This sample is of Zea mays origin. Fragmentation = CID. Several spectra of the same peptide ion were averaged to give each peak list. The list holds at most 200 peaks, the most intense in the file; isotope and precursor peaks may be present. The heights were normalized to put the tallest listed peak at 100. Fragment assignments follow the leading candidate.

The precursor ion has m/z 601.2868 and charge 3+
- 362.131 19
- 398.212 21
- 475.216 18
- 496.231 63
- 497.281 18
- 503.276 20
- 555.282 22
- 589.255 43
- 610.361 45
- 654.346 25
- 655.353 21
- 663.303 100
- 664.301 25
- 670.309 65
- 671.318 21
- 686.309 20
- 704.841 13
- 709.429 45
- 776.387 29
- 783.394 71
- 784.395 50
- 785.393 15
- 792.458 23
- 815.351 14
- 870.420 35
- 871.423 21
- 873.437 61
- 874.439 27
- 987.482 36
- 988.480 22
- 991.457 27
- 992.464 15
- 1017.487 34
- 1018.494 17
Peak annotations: 362.13 is b3 | 475.22 is b4 | 589.26 is b5 | 663.30 is y5 | 664.30 is y5 M+1 | 686.31 is b6 | 776.39 is y6 | 815.35 is b7 | 873.44 is y7 | 874.44 is y7 M+1 | 987.48 is y8 | 988.48 is y8 M+1
Best match: TMEINPENPIMDELR
Conf.: confident
Calculated monoisotopic mass: 1800.8386 Da; Explained intensity: 38%; Order taken from the database: T1-E3, M11-R15